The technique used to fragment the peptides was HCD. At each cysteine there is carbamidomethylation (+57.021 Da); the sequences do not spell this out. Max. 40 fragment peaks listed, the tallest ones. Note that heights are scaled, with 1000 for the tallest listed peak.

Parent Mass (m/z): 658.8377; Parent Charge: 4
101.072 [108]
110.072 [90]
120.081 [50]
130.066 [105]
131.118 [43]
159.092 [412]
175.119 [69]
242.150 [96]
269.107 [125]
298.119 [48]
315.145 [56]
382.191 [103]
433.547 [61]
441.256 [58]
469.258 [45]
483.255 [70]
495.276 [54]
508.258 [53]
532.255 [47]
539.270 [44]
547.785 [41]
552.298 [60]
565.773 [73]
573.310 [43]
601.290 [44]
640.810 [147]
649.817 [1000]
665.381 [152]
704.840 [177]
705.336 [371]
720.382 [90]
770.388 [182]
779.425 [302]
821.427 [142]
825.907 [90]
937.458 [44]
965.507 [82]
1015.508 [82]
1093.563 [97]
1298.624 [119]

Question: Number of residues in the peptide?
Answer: Its length is 23 residues.

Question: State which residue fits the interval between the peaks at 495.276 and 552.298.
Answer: Here the gap is 57.022, a match for glycine (G) with its residue mass of 57.021.

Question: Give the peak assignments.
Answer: 175.119 is y1, 573.310 is y5, 720.382 is y6, 821.427 is y7, 1015.508 is y9, 508.258 is y9²⁺, 565.773 is y10²⁺, 601.290 is y11²⁺, 1298.624 is y12, 649.817 is y12²⁺, 433.547 is y12³⁺, 770.388 is y14²⁺, 269.107 is b2, 382.191 is b3, 495.276 is b4, 552.298 is b5, 665.381 is b6, 779.425 is b7, 965.507 is b8, 483.255 is b8²⁺, 1093.563 is b9, 441.256 is y4-H2O, 640.810 is y12-H2O²⁺, 704.840 is y13-H2O²⁺, 705.336 is y13-NH3²⁺, 825.907 is y15-NH3²⁺, 242.150 is internal QL, 315.145 is internal WQ, 101.072 is imm Q, 110.072 is imm H, 120.081 is imm F, 159.092 is imm W

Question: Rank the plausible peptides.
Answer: {"MHLLGLNWQLQPADGHTFNNGIR": "confident"}

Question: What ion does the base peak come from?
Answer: The signal at m/z 649.817 corresponds to y12²⁺, namely the last 12 residues (PADGHTFNNGIR), charge 2+.

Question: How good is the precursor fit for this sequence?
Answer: Calculated m/z: 658.8355; error: +3.4 ppm.

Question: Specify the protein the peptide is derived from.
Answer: Teneurin-2 (TENM2, Q9NT68), residues 397 to 419.